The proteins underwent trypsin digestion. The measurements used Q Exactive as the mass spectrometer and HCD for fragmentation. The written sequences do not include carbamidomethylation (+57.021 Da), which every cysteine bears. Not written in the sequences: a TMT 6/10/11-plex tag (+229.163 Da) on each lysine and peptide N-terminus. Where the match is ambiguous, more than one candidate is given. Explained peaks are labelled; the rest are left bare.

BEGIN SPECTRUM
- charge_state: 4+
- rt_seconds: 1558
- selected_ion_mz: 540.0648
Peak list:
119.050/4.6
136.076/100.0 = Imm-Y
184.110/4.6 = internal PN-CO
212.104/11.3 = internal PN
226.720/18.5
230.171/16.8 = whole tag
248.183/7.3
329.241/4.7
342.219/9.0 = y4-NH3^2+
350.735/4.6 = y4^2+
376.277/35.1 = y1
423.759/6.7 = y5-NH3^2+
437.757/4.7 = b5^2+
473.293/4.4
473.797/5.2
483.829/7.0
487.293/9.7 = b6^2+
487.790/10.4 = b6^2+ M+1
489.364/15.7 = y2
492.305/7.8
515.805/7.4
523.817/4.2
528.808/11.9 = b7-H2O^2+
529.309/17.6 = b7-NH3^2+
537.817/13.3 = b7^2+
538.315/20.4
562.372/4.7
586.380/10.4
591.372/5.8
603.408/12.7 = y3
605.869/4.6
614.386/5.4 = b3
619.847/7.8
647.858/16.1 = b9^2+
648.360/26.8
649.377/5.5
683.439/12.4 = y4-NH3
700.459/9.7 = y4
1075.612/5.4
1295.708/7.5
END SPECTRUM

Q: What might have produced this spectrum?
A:
  RVEPYVTYGYPNLK	99%

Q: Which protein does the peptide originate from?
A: Large ribosomal subunit protein uL30x (RPL7C, P60039), residues 129 to 142; number of other genes with the same peptide: 2.